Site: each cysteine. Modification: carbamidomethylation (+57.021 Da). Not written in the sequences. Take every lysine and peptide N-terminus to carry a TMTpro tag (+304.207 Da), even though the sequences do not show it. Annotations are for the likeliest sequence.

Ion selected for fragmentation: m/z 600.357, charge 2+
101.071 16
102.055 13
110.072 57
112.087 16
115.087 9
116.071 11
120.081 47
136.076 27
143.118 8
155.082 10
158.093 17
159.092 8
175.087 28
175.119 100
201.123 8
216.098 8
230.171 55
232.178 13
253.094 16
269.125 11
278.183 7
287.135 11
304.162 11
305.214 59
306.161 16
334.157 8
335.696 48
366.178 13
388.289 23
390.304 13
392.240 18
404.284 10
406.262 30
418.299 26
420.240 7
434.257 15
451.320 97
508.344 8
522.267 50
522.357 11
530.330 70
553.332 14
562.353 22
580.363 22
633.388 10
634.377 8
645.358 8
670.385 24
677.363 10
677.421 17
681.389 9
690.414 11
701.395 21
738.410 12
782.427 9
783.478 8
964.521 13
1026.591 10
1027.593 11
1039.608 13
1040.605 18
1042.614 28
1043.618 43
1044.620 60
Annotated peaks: y1 +R 175.119; y2 +E 304.162; y4 +LI 530.330; y5 +D 645.358; b1 +L 418.299; b3 +HD 670.385; b4++ +L 392.240; y1-NH3 158.093; y2-NH3 287.135; a1 390.304; int HDL 366.178; Imm-E 102.055; Imm-H 110.072; Imm-R-NH3 112.087; whole tag 305.214
Possible identities:
#1 LHDLIER: 0.99
Theoretical neutral mass: 1198.6995 Da; Intensity explained: 32%; Backbone bonds with an ion: 6 of 6; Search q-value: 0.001; Measured neutral mass: 1198.699 Da; Stretches of unproven order: none

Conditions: Sample species: Arabidopsis thaliana. Sample details: material: seedlings; medium: MS solid medium. Enzymatic digestion was performed using trypsin. Instrument and fragmentation method: Q Exactive HF, HCD.